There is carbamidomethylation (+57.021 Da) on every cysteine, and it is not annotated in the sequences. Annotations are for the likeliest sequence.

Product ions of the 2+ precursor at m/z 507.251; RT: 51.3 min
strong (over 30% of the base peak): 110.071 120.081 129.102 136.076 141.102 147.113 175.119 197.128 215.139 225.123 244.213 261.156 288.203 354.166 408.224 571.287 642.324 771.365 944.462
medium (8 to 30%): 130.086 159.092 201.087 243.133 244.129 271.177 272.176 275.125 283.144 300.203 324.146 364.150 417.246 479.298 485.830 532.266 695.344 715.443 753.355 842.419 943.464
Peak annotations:
y1 +K: 147.113
y2 +N: 261.156
y3 +F: 408.224
y4 +Y: 571.287
y5 +A: 642.324
y6 +E: 771.365
b2 +EL: 243.133
y1-H2O: 129.102
y1-NH3: 130.086
y2-NH3: 244.129
b2-H2O: 225.123
b3-H2O: 354.166
a2: 215.139
int. EA: 201.087
int. EAY: 364.150
imm F: 120.081
imm Y: 136.076
Proposed peptide: ELEAYFNK
How sure: 0.99
Molecular formula: C47H68N10O15
Calculated mass: 1012.4866 Da
Intensity explained: 52%
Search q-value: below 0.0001
Protein match: Beta-hexosaminidase subunit beta (HEXB, Q86M34)
Stretches of unproven order: E1-L2

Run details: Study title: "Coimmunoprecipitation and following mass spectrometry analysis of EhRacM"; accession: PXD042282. Sampled organism(s): Entamoeba histolytica HM-1:IMSS. The sample: strain: HM-1:IMSS; material: trophozoites; genotype: HA-EhRacM overexpression; treatment: DSP crosslinking; medium: BIS medium; extract: anti-HA co-immunoprecipitation eluate. Peptides were generated by digestion with trypsin. The data come from Orbitrap Fusion Lumos.